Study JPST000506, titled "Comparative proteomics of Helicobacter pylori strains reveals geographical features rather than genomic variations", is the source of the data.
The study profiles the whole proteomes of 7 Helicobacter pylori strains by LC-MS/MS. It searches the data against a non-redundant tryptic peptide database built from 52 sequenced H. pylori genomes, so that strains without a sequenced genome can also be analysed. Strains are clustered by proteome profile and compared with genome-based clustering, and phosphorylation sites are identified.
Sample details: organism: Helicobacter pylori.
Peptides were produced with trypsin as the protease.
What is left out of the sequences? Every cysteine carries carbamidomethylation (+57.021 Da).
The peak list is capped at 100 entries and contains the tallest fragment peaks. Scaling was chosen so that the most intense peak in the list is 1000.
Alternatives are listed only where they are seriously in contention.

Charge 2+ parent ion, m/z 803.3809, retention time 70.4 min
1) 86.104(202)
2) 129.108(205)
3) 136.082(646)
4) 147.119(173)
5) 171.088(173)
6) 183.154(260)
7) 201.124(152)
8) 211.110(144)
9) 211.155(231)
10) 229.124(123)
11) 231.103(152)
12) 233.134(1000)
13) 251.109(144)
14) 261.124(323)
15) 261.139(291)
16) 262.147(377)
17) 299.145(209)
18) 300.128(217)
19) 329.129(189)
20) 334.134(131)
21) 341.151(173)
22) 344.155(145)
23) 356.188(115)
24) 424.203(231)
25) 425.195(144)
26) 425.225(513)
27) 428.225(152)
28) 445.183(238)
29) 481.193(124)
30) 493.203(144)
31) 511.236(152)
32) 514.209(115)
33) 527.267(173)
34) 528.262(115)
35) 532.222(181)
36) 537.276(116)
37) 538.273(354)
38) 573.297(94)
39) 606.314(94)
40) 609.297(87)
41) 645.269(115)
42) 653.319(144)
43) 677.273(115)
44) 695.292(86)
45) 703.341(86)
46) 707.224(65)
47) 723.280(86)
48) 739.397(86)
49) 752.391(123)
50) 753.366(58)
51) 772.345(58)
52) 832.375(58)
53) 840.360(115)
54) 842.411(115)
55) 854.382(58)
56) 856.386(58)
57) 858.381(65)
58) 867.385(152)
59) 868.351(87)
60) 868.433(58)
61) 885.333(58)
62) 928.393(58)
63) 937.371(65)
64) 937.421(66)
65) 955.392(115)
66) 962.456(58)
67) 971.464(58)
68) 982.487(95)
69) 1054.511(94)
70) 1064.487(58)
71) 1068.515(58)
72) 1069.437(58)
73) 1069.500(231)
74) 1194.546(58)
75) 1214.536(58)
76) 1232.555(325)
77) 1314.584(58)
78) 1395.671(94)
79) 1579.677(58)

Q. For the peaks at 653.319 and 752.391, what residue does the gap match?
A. Gap: 99.072 | Match: valine (V) | Residue mass: 99.068

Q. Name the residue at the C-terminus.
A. The residue is lysine (K).

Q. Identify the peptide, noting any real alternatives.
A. IPYYSTEVDIYDK (99%)

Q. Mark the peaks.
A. 147.12 -> y1+, 262.15 -> y2+, 425.20 -> y3+, 538.27 -> y4+, 653.32 -> y5+, 752.39 -> y6+, 982.49 -> y8+, 1069.50 -> y9+, 1232.56 -> y10+, 1395.67 -> y11+, 537.28 -> b4+, 854.38 -> b7+, 1068.52 -> b9+, 1214.54 -> y10-H2O+, 356.19 -> b3-H2O+, 606.31 -> b5-H2O+, 183.15 -> a2+, 344.16 -> internal EVD, 481.19 -> internal YSTE

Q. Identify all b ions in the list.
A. b4, b7 and b9.

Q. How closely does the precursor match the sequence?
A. The mass error is -8.6 ppm, as the calculated m/z is 803.3878.

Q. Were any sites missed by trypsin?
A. No missed sites.

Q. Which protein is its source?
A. Flagellar hook protein FlgE (HGK51_04410, A0ABD7CCG7, Helicobacter pylori), residues 354 to 366; it is shared, with other genes numbering 16.